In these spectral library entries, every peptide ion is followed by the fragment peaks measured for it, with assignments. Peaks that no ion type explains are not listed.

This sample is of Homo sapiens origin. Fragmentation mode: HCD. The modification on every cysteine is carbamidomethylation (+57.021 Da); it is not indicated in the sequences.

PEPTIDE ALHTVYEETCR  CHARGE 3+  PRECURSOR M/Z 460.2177
102.055=3486 (imm. E)
110.071=921 (imm. H)
133.043=317 (imm. C(cam))
136.076=10000 (imm. Y)
157.133=407 (a2)
175.119=1975 (y1)
218.602=827 (y3 2+)
221.103=304 (internal HT-H2O)
239.114=528 (internal HT)
241.082=585 (internal EE-H2O)
259.092=295 (internal EE)
265.120=410 (internal YE-CO)
274.118=345 (y4-H2O 2+)
293.113=911 (internal YE)
318.123=620 (y2-NH3)
322.187=1342 (b3)
335.149=2512 (y2)
338.182=273 (internal HTV)
338.639=410 (y5-H2O 2+)
343.187=272 (b6 2+)
405.224=1771 (b4-H2O)
407.708=269 (b7 2+)
419.170=264 (y3-NH3)
420.171=464 (y6-H2O 2+)
423.235=2220 (b4)
436.197=7388 (y3)
494.308=886 (a5)
501.246=250 (internal HTVY)
504.293=4729 (b5-H2O)
522.303=4016 (b5)
547.229=2460 (y4-H2O)
565.240=9214 (y4)
657.372=455 (a6)
667.356=742 (b6-H2O)
676.272=3650 (y5-H2O)
685.367=2676 (b6)
694.283=4927 (y5)
796.400=330 (b7-H2O)
814.410=1267 (b7)
839.336=310 (y6-H2O)
857.346=620 (y6)
Certainty: very high, 99%

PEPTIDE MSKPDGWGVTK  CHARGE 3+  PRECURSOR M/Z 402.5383
101.108=206 (imm. K)
104.053=3293 (imm. M)
129.102=10000 (y1-H2O)
130.086=1337 (y1-NH3)
147.113=1708 (y1)
157.097=250 (internal GV)
159.091=1597 (imm. W)
173.129=201 (internal VT-CO)
185.092=273 (internal PD-CO)
191.085=238 (a2)
198.124=565 (internal SK-H2O)
201.123=270 (internal VT)
213.086=536 (internal PD)
216.134=1101 (internal SK)
230.150=521 (y2-H2O)
244.109=258 (internal GW)
248.160=1842 (y2)
258.144=285 (internal GVT)
270.108=431 (internal PDG)
347.229=334 (y3)
404.250=1691 (y4)
430.219=1160 (y8 2+)
456.186=365 (internal PDGW)
494.270=266 (y9 2+)
513.209=482 (internal PDGWG)
590.331=231 (y5)
612.277=640 (internal PDGWGV)
647.351=1035 (y6)
762.378=776 (y7)
841.422=410 (y8-H2O)
859.431=3994 (y8)
Certainty: very high, 99%